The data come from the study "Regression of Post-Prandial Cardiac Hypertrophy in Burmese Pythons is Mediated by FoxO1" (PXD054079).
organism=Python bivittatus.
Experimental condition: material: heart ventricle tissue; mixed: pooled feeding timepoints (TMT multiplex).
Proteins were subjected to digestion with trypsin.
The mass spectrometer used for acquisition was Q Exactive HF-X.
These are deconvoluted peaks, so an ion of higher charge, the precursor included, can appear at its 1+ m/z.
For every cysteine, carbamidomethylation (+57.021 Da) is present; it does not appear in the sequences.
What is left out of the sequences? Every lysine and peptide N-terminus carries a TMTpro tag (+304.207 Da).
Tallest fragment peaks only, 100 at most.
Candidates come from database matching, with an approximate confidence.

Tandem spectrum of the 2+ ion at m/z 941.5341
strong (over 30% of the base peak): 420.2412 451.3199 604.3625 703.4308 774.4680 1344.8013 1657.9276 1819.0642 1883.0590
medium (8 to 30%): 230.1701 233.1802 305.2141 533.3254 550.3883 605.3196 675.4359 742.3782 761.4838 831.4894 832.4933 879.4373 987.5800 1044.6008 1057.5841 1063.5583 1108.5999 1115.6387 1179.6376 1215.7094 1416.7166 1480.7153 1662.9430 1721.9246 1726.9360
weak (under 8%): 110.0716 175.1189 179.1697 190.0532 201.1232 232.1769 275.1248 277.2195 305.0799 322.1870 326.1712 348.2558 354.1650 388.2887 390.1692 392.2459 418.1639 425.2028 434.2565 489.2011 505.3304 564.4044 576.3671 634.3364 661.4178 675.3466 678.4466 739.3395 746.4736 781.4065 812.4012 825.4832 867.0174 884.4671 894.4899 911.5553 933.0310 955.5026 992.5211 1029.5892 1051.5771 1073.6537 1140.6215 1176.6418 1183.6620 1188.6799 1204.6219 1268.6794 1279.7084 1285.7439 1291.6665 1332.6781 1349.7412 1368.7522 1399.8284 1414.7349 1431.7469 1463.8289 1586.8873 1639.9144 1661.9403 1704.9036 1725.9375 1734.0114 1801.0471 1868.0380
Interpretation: DIAVAGPEM[+15.9949]QVK
Confidence: 99%
Elemental formula: C70[13C]14H142N16[15N]4O25S
Bond coverage: 10 of 11
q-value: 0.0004
Protein: Major vault protein (MVP, A0A9F2NVN6)
Organism: Python bivittatus
Observed mass: 1881.054 Da
Annotated peaks: y1 (451.3199); y2 (550.3883); y3 (678.4466); y4 (825.4832); y6 (1051.5771); y7 (1108.5999); y8 (1179.6376); y10 (1349.7412); b1 (420.2412); b2 (533.3254); b3 (604.3625); b4 (703.4308); b5 (774.4680); b6 (831.4894); b8 (1057.5841); b9 (1204.6219); b10 (1332.6781); b11 (1431.7469); y3-17 (661.4178); y4-64 (761.4838); y6-64 (987.5800); y7-64 (1044.6008); y8-64 (1115.6387); y10-64 (1285.7439); b9-64 (1140.6215); b10-64 (1268.6794); a1 (392.2459); a2 (505.3304); a3 (576.3671); a4 (675.4359); a5 (746.4736); a8 (1029.5892); whole tag (305.2141)